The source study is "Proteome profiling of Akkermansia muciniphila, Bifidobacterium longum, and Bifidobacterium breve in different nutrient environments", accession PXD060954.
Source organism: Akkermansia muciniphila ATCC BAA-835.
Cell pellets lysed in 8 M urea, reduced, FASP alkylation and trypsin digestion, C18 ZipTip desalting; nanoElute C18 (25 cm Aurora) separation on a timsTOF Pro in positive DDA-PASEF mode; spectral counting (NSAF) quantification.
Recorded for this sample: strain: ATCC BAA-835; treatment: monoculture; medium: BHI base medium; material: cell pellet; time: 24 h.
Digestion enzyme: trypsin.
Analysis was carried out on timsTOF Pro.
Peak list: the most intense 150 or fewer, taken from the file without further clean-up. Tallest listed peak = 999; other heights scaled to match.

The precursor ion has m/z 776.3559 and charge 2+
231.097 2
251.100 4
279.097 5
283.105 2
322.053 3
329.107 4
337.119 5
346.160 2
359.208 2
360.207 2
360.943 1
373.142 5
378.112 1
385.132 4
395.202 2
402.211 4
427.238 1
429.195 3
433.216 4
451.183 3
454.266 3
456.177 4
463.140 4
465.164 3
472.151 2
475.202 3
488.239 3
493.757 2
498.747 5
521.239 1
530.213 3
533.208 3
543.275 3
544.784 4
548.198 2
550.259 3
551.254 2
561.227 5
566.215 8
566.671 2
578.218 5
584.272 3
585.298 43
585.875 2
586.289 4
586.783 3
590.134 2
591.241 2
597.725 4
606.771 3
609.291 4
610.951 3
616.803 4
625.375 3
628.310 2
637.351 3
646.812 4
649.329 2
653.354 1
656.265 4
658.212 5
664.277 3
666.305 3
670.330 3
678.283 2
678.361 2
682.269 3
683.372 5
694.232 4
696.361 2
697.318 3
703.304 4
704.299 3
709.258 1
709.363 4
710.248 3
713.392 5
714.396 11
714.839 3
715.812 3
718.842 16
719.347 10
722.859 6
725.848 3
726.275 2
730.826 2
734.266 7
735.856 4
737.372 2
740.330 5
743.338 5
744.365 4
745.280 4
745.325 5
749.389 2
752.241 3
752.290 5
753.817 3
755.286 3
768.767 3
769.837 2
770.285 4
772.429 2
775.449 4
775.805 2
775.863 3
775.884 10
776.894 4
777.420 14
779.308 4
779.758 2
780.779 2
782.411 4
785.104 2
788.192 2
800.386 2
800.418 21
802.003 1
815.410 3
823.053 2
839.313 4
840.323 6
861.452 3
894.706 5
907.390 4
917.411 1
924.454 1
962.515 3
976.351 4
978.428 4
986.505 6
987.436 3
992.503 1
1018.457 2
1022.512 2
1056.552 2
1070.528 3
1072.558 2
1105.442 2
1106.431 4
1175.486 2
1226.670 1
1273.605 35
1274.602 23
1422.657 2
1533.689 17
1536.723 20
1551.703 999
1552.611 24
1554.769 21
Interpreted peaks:
m/z 359.208: y3+ +PSR
m/z 488.239: y4+ +E
m/z 585.298: y5+ +P
m/z 713.392: y6+ +K
m/z 800.418: y7+ +S
m/z 986.505: y8+ +W
m/z 493.757: y8++
m/z 1273.605: y11+ +GET
m/z 718.842: y12++ +Y
m/z 279.097: b2+ +DY
m/z 465.164: b4+ +GE
m/z 566.215: b5+ +T
m/z 752.290: b6+ +W
m/z 839.313: b7+ +S
m/z 696.361: y6-NH3+
m/z 782.411: y7-H2O+
m/z 1070.528: y9-NH3+
m/z 628.310: y11-H2O++
m/z 548.198: b5-H2O+
m/z 734.266: b6-H2O+
m/z 475.202: b8-H2O++
m/z 1175.486: b10-H2O+
m/z 251.100: a2+
m/z 1551.703: precursor+
m/z 719.347: y12++ iso1
m/z 1274.602: y11+ iso1
Possible sequences:
#1 DYGETWSKPEPSR: 0.90
Formula: C68H98N18O24 | Calculated mass: 1550.7001 Da | Precursor error: -1.9 ppm | Share of listed intensity explained: 72% | Bonds covered: 9 of 12 | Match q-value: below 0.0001 | Protein match: exo-alpha-sialidase (Amuc_1547, B2ULI1) | Residues: 247-259 | Protein's organism: Akkermansia muciniphila | Precursor neutral mass: 1550.697 Da | Residues whose order the peaks leave open: G3-E4, P11-R13